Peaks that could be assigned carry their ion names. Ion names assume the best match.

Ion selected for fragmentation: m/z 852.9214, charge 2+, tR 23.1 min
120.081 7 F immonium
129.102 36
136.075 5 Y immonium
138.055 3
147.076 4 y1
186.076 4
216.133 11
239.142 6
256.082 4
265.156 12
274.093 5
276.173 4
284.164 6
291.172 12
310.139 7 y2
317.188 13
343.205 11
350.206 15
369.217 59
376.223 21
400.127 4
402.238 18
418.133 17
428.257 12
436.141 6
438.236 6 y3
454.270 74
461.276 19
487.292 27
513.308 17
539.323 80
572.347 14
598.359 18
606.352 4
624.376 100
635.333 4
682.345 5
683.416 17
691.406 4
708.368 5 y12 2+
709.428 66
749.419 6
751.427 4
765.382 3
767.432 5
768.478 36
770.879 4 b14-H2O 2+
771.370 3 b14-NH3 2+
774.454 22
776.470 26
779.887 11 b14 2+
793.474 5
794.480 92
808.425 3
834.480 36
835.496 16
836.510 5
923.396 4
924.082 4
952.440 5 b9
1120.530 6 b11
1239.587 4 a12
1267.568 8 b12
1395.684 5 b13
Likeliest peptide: SSDSPPRPQPAFKYQ
Confidence: 90%
PTMs: none; Elemental formula: C76H113N21O24; Calculated monoisotopic mass: 1703.8267 Da; Precursor mass error: +0.9 ppm; Intensity explained: 7%; Species: Homo sapiens

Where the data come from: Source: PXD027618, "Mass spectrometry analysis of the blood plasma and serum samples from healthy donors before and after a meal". In terms of species, the sample is from Homo sapiens. Which protease was used? None; the peptides were measured undigested. MS/MS acquired on Q Exactive HF.